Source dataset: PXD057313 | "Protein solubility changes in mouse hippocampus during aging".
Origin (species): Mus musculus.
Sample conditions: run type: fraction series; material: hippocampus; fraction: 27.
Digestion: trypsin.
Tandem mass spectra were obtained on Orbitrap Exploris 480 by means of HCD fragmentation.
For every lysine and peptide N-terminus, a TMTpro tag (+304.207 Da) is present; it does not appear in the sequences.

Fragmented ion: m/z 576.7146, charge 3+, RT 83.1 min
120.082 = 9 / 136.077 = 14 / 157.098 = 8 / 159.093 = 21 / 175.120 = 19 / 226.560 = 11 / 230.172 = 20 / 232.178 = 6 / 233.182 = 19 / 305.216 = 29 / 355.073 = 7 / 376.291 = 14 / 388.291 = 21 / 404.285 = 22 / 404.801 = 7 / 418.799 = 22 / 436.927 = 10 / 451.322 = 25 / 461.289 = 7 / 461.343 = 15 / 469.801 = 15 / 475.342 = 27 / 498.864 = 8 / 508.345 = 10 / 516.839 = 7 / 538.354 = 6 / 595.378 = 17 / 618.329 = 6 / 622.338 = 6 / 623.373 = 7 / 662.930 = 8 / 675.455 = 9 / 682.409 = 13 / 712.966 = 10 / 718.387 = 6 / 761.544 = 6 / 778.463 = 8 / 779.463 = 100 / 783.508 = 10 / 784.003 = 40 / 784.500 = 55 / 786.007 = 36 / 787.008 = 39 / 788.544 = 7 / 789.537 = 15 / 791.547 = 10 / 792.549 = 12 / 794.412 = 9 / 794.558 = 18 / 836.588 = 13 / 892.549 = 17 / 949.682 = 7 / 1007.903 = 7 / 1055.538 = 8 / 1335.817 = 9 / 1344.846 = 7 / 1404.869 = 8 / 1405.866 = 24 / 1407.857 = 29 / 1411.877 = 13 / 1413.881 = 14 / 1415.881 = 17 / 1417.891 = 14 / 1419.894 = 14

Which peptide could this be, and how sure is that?
VKLPSGSK (confidence 99%)

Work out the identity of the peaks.
cleaved tag at 305.216 | a1 at 376.291 | b1 at 404.285 | b2²⁺ at 418.799 | y1 at 451.322 | b3²⁺ at 475.342 | y2 at 538.354 | y3 at 595.378 | y7²⁺ at 662.930 | y4 at 682.409 | y5 at 779.463 | b2 at 836.588 | y6 at 892.549 | b3 at 949.682

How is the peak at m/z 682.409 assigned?
Ion y4 is the peak at m/z 682.409: the last 4 residues (SGSK), charge 1+.

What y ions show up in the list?
y1, y2, y3, y4, y5, y6 and y7.

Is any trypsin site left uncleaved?
The sequence shows 1: after K2.